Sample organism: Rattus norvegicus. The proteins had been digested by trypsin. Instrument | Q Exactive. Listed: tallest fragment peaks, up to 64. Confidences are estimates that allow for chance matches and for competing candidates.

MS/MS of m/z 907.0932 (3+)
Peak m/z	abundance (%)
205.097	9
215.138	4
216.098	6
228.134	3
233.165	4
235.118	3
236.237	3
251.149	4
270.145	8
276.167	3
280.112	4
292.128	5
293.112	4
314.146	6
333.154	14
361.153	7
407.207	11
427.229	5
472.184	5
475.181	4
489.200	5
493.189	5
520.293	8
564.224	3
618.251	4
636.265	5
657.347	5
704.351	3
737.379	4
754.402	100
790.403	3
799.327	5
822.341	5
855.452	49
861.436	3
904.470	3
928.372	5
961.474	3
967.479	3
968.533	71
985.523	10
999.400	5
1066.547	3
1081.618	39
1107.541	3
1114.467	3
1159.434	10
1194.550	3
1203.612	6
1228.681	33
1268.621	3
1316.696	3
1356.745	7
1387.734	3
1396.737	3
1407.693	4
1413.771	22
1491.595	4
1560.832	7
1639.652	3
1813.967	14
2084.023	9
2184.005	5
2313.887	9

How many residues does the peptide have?
23 residues in total.

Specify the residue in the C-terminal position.
Arginine (R)

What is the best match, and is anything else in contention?
* FGSSQEYEAC[Carbamidomethyl]FGQFILTPHIMTR (99%)

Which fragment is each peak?
754.402  y6
968.533  y8
855.452  y7
1081.618  y9
1228.681  y10
1413.771  y12
333.154  internal FGQ
407.207  y3
1159.434  b10
205.097  b2
2084.023  y17
520.293  y4
361.153  b4-H2O
1560.832  y13
1356.745  y11
216.098  internal SQ
493.189  internal EYEA
292.128  b3
999.400  b9
799.327  b7
636.265  b6
657.347  y5
928.372  b8
251.149  internal HI
293.112  internal EY
1491.595  b13
618.251  b6-H2O
737.379  y6-NH3
215.138  internal LT
276.167  y2
1396.737  y12-NH3
235.118  internal PH

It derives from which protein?
Multifunctional protein CAD (Cad, A0A8I5ZMM2), residues 2248 to 2270.

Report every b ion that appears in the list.
b2, b3, b6, b7, b8, b9, b10 and b13.

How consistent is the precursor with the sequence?
Computed m/z 907.0930, giving +0.3 ppm error.

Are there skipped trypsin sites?
No missed sites.